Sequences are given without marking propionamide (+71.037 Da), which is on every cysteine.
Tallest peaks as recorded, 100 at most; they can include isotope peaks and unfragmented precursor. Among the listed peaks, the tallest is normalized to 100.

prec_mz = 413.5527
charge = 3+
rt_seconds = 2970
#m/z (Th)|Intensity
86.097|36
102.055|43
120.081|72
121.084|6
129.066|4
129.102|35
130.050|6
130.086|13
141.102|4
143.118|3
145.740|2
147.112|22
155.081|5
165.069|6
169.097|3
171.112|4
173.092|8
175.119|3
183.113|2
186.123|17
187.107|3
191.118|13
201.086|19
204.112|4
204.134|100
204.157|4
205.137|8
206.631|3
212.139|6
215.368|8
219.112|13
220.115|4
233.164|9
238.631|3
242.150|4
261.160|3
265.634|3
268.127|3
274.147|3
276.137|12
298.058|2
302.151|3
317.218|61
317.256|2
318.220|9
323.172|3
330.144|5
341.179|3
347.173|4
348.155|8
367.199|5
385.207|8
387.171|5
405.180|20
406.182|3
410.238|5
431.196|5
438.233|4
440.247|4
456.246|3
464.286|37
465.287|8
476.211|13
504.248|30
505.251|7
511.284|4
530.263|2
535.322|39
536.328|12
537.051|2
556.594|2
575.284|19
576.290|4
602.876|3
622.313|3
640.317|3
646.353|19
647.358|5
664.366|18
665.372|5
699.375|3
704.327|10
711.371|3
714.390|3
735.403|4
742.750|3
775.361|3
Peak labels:
147.112	y1
204.134	y2
317.218	y3
464.286	y4
535.322	y5
664.366	y6
735.403	y7
276.137	b2
405.180	b3
504.248	b4
575.284	b5
704.327	b6
775.361	b7
129.102	y1-H2O
130.086	y1-NH3
186.123	y2-H2O
187.107	y2-NH3
646.353	y6-H2O
212.139	b2-CH4SO
341.179	b3-CH4SO
387.171	b3-H2O
440.247	b4-CH4SO
511.284	b5-CH4SO
711.371	b7-CH4SO
143.118	internal VA-CO
171.112	internal VA
173.092	internal AE-CO
191.118	internal AF-CO
201.086	internal AE
219.112	internal AF
233.164	internal FL-CO
261.160	internal FL
330.144	internal EAF-H2O
348.155	internal EAF
86.097	imm L/I
102.055	imm E
120.081	imm F
121.084	imm F M+1
205.137	y2 M+1
220.115	internal AF M+1
318.220	y3 M+1
406.182	b3 M+1
465.287	y4 M+1
505.251	b4 M+1
536.328	y5 M+1
576.290	b5 M+1
647.358	y6-H2O M+1
665.372	y6 M+1
Sequence: M[+15.9949]KEVAEAFLGK
Chance of being right: 0.99
Formula: C55H91N13O17S
Theoretical neutral mass: 1237.6377 Da
Error: -1.1 ppm
Bonds covered: 9 of 10

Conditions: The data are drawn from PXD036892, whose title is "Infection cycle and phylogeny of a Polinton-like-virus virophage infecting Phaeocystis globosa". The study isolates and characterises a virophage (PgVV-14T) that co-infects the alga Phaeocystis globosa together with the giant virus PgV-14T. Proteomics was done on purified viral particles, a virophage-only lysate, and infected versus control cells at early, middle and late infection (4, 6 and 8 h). Experimental condition: method: Q Exactive HF. Cleaved with trypsin. The method of fragmentation was HCD.